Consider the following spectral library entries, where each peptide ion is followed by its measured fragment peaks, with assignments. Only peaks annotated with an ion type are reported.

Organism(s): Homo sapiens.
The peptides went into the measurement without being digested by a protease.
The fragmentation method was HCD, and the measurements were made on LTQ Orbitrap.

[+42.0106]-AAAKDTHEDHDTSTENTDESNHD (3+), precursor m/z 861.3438
pico m/z 110.0708, int. 62 H immonium
pico m/z 185.0914, int. 100 b_2
pico m/z 200.1396, int. 17 internal AK
pico m/z 239.1130, int. 20 internal TH
pico m/z 253.0918, int. 26 y_2-H2O
pico m/z 256.1283, int. 22 b_3
pico m/z 271.1028, int. 43 y_2
pico m/z 385.1461, int. 19 y_3
pico m/z 472.1769, int. 32 y_4
pico m/z 499.2481, int. 21 b_5
pico m/z 559.7413, int. 25 b_10²⁺
pico m/z 601.2196, int. 40 y_5
pico m/z 608.2560, int. 20 b_11-H2O²⁺
pico m/z 617.2576, int. 88 b_11²⁺
pico m/z 667.7800, int. 30 b_12²⁺
pico m/z 716.2404, int. 20 y_6
pico m/z 801.2901, int. 19 y_14²⁺
pico m/z 817.3058, int. 24 y_7
pico m/z 826.3429, int. 25 b_15²⁺
pico m/z 855.3259, int. 19 parent-H2O³⁺
pico m/z 855.6688, int. 57 parent-NH3³⁺
pico m/z 931.3383, int. 36 y_8
pico m/z 981.4184, int. 37 b_9
pico m/z 1042.3801, int. 41 y_18²⁺
pico m/z 1091.3921, int. 22 y_19-NH3²⁺
pico m/z 1099.8999, int. 20 y_19²⁺
pico m/z 1147.9603, int. 21 b_21-NH3²⁺
pico m/z 1156.4558, int. 34 b_21²⁺
pico m/z 1161.4250, int. 25 y_10
pico m/z 1163.9492, int. 20 y_20²⁺
pico m/z 1248.4622, int. 20 y_11
pico m/z 1349.5094, int. 24 y_12
pico m/z 1350.5012, int. 33 y_12 13C
pico m/z 1464.5181, int. 18 y_13
pico m/z 1465.5232, int. 21 y_13 13C
P(correct): 0.99

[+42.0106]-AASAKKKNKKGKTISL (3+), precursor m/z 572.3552
pico m/z 114.0544, int. 23 b_1
pico m/z 132.1011, int. 22 y_1
pico m/z 185.0913, int. 45 b_2
pico m/z 219.1329, int. 93 y_2
pico m/z 254.1119, int. 22 b_3-H2O
pico m/z 272.1225, int. 22 b_3
pico m/z 325.1493, int. 18 b_4-H2O
pico m/z 485.2930, int. 27 b_9²⁺
pico m/z 510.9920, int. 34 y_14³⁺
pico m/z 549.3400, int. 37 b_10²⁺
pico m/z 566.3553, int. 57 parent-H2O³⁺
pico m/z 566.6843, int. 77 parent-H2O³⁺ 13C
pico m/z 618.3775, int. 28 y_6
pico m/z 622.9033, int. 28 y_11²⁺
pico m/z 686.9537, int. 42 y_12²⁺
pico m/z 722.4674, int. 45 y_13²⁺
pico m/z 746.4728, int. 28 y_7
pico m/z 748.9641, int. 100 b_14²⁺
pico m/z 765.9848, int. 83 y_14²⁺
pico m/z 792.4848, int. 25 b_15²⁺
pico m/z 801.5009, int. 87 y_15²⁺
P(correct): 0.99

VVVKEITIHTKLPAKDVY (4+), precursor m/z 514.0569
pico m/z 110.0710, int. 16 H immonium
pico m/z 136.0752, int. 45 Y immonium
pico m/z 171.1486, int. 100 a_2
pico m/z 182.0804, int. 59 y_1
pico m/z 199.1433, int. 52 b_2
pico m/z 215.1382, int. 6 internal IT
pico m/z 228.1698, int. 19 internal VK
pico m/z 281.1485, int. 7 y_2
pico m/z 297.1900, int. 11 internal PAK
pico m/z 346.6825, int. 44 y_6²⁺
pico m/z 357.2106, int. 10 internal VKE
pico m/z 412.2157, int. 11 internal PAKD
pico m/z 489.2877, int. 7 y_17⁴⁺
pico m/z 510.3153, int. 7 b_9²⁺
pico m/z 511.2876, int. 27 internal PAKDV
pico m/z 524.2700, int. 8 y_4
pico m/z 555.3427, int. 7 b_5
pico m/z 577.3205, int. 7 y_10-H2O²⁺
pico m/z 586.0059, int. 17 y_15³⁺
pico m/z 586.3300, int. 21 y_10²⁺
pico m/z 591.6904, int. 28 b_16³⁺
pico m/z 595.3070, int. 12 y_5
pico m/z 619.0271, int. 19 y_16³⁺
pico m/z 619.3590, int. 24 y_16³⁺ 13C
pico m/z 624.7139, int. 13 b_17³⁺
pico m/z 624.8855, int. 17 b_11²⁺
pico m/z 652.0475, int. 11 y_17³⁺
pico m/z 652.3819, int. 16 y_17³⁺ 13C
pico m/z 668.4368, int. 8 b_6
pico m/z 672.4197, int. 6 b_12-H2O²⁺
pico m/z 681.4223, int. 8 b_12²⁺
pico m/z 692.3588, int. 57 y_6
pico m/z 749.9349, int. 9 y_13²⁺
pico m/z 769.4799, int. 6 b_7
pico m/z 805.4468, int. 22 y_7
pico m/z 814.4529, int. 27 y_14²⁺
pico m/z 878.5013, int. 12 y_15²⁺
pico m/z 882.5648, int. 6 b_8
P(correct): 0.99

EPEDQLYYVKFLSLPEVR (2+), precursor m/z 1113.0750
pico m/z 136.0748, int. 12 Y immonium
pico m/z 175.1179, int. 14 y_1
pico m/z 199.1074, int. 15 a_2
pico m/z 209.0918, int. 15 b_2-H2O
pico m/z 227.1025, int. 12 b_2
pico m/z 242.1491, int. 15 internal QL
pico m/z 274.1859, int. 35 y_2
pico m/z 338.1331, int. 17 b_3-H2O
pico m/z 342.1283, int. 15 internal PED
pico m/z 405.2120, int. 15 internal QLY
pico m/z 453.1595, int. 21 b_4-H2O
pico m/z 470.1868, int. 45 internal PEDQ
pico m/z 483.2553, int. 19 y_4-NH3
pico m/z 500.2801, int. 55 y_4
pico m/z 581.2155, int. 61 b_5-H2O
pico m/z 613.3611, int. 15 y_5
pico m/z 694.2988, int. 61 b_6-H2O
pico m/z 700.3968, int. 60 y_6
pico m/z 712.3094, int. 19 b_6
pico m/z 746.3320, int. 14 internal PEDQLY
pico m/z 813.4816, int. 44 y_7
pico m/z 857.3680, int. 13 b_7-H2O
pico m/z 877.9915, int. 16 y_14²⁺
pico m/z 960.5460, int. 100 y_8
pico m/z 1088.6389, int. 91 y_9
pico m/z 1104.0668, int. 39 parent-H2O²⁺
pico m/z 1104.5714, int. 76 parent-H2O²⁺ 13C
pico m/z 1187.7062, int. 69 y_10
pico m/z 1350.7725, int. 93 y_11
pico m/z 1513.8368, int. 90 y_12
pico m/z 1626.9154, int. 25 y_13
pico m/z 1869.9832, int. 12 y_15
P(correct): 0.99